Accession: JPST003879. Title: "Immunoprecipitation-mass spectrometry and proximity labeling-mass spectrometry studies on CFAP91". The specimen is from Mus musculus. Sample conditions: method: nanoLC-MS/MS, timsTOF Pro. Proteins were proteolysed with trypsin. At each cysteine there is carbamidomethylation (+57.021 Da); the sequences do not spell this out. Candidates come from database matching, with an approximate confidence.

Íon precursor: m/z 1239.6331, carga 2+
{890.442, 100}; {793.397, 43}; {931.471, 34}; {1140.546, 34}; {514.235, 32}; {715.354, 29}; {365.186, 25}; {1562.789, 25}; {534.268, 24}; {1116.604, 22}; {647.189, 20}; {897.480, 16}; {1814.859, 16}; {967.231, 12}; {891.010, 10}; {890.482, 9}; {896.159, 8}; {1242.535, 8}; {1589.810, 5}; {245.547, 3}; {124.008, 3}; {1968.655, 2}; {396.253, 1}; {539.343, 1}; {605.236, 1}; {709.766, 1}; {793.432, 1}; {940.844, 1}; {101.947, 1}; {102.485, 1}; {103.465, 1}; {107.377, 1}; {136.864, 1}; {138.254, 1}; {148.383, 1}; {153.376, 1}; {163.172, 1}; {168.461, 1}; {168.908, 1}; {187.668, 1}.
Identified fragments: 793.397 (y7), 890.442 (y8), 1116.604 (y10), 715.354 (b8), 897.480 (b10-H2O)
ID: LSATGTSPTVCTSVLIPESLTSEK
Posterior probability: 0.60
Precursor neutral mass: 2477.252 Da